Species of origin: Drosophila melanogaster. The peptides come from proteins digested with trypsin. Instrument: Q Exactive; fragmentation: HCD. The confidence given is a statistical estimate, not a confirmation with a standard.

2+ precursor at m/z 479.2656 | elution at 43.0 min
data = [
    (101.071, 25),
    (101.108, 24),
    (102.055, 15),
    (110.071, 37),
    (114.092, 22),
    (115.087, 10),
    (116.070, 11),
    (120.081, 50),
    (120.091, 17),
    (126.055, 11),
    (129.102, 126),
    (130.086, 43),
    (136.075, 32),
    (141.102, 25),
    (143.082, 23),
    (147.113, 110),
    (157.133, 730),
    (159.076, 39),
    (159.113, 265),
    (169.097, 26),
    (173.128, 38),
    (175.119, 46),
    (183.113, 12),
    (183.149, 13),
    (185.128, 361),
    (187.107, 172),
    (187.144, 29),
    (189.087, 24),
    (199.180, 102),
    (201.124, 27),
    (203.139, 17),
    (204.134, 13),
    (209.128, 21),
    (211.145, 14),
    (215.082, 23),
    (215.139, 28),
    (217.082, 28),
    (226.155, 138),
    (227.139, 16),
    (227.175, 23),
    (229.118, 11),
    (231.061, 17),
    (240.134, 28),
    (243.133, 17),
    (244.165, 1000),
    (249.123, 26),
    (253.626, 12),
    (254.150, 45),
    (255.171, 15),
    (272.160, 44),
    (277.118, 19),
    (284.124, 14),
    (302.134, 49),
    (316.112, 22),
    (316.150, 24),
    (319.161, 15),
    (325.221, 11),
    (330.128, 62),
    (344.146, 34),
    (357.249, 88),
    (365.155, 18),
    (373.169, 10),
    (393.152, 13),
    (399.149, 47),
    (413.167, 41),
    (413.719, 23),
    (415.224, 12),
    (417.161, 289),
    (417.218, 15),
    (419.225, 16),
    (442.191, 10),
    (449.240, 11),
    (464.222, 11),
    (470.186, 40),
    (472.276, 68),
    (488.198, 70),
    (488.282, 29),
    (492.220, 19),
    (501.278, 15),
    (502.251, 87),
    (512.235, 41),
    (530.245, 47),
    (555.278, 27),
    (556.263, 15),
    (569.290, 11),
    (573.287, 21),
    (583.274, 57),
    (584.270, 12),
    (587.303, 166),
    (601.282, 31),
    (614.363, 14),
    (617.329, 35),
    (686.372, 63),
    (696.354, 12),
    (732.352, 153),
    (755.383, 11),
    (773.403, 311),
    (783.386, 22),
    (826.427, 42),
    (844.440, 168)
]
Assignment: LASVDDIPK
Match probability: 0.99
Not ruled out: none found
Modified residues: none
Formula: C42H72N10O15
Precursor error: -1.3 ppm
Explained intensity: 74%
Cleavages seen: 8 of 8
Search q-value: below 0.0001
Protein: DNA-binding protein modulo (mod, P13469)
Organism: Drosophila melanogaster
Residues the ladder does not order: none
Peak labels: 147.113 -> y(1) +K, 244.165 -> y(2) +P, 357.249 -> y(3) +I, 472.276 -> y(4) +D, 587.303 -> y(5) +D, 686.372 -> y(6) +V, 773.403 -> y(7) +S, 844.440 -> y(8) +A, 185.128 -> b(2) +LA, 272.160 -> b(3) +S, 601.282 -> b(6) +VDD, 129.102 -> y(1)-H2O, 130.086 -> y(1)-NH3, 226.155 -> y(2)-H2O, 227.139 -> y(2)-NH3, 569.290 -> y(5)-H2O, 826.427 -> y(8)-H2O, 413.719 -> y(8)-H2O 2+, 254.150 -> b(3)-H2O, 583.274 -> b(6)-H2O, 696.354 -> b(7)-H2O, 157.133 -> a(2), 573.287 -> a(6), 159.076 -> int AS, 159.113 -> int SV-CO, 169.097 -> int SV-H2O, 183.149 -> int IP-CO, 187.107 -> int SV, 201.124 -> int DI-CO, 211.145 -> int IP, 229.118 -> int DI, 231.061 -> int DD, 284.124 -> int SVD-H2O, 302.134 -> int SVD, 330.128 -> int VDD, 344.146 -> int DDI, 373.169 -> int ASVD, 417.161 -> int SVDD, 101.108 -> Imm-K